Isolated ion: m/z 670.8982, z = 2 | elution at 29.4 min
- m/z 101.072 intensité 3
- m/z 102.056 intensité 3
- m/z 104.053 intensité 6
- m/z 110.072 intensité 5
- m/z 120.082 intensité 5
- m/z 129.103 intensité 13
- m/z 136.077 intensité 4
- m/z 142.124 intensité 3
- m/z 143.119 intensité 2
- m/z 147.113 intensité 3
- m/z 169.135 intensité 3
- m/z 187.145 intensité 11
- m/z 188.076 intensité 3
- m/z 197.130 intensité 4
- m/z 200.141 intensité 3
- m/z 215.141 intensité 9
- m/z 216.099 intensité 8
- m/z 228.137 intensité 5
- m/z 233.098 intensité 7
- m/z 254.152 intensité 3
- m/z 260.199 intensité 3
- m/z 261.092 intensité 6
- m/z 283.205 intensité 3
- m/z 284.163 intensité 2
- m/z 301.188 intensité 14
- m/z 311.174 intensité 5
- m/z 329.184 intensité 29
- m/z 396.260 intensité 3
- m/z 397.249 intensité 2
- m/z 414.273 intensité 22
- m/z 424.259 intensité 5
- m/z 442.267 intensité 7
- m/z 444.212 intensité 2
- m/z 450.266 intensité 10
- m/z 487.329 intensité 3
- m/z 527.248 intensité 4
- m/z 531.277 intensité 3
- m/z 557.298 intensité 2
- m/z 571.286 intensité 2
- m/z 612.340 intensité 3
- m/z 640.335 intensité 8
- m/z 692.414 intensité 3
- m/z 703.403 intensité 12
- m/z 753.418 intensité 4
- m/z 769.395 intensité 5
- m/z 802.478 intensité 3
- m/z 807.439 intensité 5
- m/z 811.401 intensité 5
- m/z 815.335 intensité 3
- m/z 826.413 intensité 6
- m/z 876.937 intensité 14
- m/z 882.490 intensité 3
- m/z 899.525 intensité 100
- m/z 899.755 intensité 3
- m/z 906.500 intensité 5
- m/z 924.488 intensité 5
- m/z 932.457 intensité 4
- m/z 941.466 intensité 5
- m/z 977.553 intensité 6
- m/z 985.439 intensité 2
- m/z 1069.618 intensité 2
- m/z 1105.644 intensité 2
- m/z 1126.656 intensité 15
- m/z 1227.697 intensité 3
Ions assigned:
  102.06 immonium E
  129.10 y_1-H2O+
  147.11 y_1+
  187.15 a_2+
  197.13 b_2-H2O+
  200.14 internal NL-CO
  215.14 b_2+
  216.10 internal TGG
  228.14 internal NL
  254.15 b_3-H2O+
  260.20 y_2+
  284.16 internal PVS
  301.19 a_4+
  311.17 b_4-H2O+
  329.18 b_4+
  397.25 internal IPVS
  414.27 a_5+
  424.26 b_5-H2O+
  442.27 b_5+
  444.21 internal SENL
  450.27 y_8++
  487.33 y_4+
  527.25 internal PVSEN
  640.34 internal PVSENL
  703.40 y_6+
  802.48 y_7+
  882.49 y_8-NH3+
  899.53 y_8+
  1126.66 y_11+
  1227.70 y_12+
Potential peptides:
1) LTGGIPVSENLLK, near certain, 99%
Elemental formula: C60H105N15O19; Mass error: +8.0 ppm; Bonds covered: 9 of 12; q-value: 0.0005; Protein: Malate/lactate/ureidoglycolate dehydrogenase, LDH2 family (SAMN02745219_00780, A0A1M6CWV7); Protein positions: 319-331; Observed mass: 1339.782 Da

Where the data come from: Origin (species): Desulfofundulus sp. TPOSR. Recorded for this sample: strain: TPOSR (DSM 110707); genome: GCF_011393055.1; material: cells; time: mid-exponential phase. Peptides were produced with trypsin as the protease. Acquisition details: instrument Orbitrap Exploris 480, fragmentation HCD.